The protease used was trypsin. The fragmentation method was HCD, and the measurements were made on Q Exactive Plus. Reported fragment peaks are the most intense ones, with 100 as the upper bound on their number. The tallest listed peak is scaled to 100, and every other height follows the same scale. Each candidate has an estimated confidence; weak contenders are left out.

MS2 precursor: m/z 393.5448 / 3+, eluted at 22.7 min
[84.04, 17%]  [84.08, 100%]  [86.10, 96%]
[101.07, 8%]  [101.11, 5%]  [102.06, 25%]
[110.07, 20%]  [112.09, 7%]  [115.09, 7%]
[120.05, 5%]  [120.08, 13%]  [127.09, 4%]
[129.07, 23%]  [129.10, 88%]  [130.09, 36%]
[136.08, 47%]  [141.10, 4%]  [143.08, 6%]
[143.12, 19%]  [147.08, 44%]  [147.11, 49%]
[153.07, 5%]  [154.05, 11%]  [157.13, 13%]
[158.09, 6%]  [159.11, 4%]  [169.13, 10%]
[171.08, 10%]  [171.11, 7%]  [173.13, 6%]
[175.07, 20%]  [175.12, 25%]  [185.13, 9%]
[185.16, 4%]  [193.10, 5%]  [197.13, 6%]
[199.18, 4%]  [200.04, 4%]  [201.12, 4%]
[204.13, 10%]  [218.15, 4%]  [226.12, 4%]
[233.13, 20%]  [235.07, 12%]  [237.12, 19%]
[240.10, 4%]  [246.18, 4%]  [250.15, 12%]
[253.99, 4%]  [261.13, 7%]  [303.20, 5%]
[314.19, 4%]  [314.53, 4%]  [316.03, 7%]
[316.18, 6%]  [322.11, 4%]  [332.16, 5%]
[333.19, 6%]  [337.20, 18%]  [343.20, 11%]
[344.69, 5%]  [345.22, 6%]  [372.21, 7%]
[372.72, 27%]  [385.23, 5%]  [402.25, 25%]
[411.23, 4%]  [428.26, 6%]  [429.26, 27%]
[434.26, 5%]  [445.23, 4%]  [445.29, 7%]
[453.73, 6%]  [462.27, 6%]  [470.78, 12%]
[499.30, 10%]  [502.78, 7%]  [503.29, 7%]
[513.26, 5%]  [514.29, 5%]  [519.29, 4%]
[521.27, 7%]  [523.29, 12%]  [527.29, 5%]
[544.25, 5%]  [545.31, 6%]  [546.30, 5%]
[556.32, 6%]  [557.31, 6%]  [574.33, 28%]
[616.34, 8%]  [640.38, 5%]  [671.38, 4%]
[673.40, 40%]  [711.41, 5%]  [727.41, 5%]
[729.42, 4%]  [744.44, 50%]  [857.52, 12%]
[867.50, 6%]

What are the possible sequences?
SSM(ox)LAVERAAK
ID confidence: firm

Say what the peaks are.
84.08 = Imm-K-NH3; 86.10 = Imm-L/I; 129.10 = y1-H2O; 744.44 = y7; 147.11 = y1; 147.08 = a2; 673.40 = y6; 130.09 = y1-NH3; 574.33 = y5; 429.26 = y8 2+; 372.72 = y7 2+; 102.06 = Imm-E; 175.07 = b2; 337.20 = y6 2+; 84.04 = Imm-E-H2O; 857.52 = y8; 470.78 = y9-CH4SO 2+; 445.29 = y4; 112.09 = Imm-R-NH3; 502.78 = y9 2+; 372.21 = p-CH4SO 3+; 428.26 = y4-NH3; 557.31 = y5-NH3; 556.32 = y5-H2O; 546.30 = y10 2+; 332.16 = M(ox)LA internal; 727.41 = y7-NH3; 101.11 = Imm-K; 201.12 = y2-NH3; 322.11 = b3; 218.15 = y2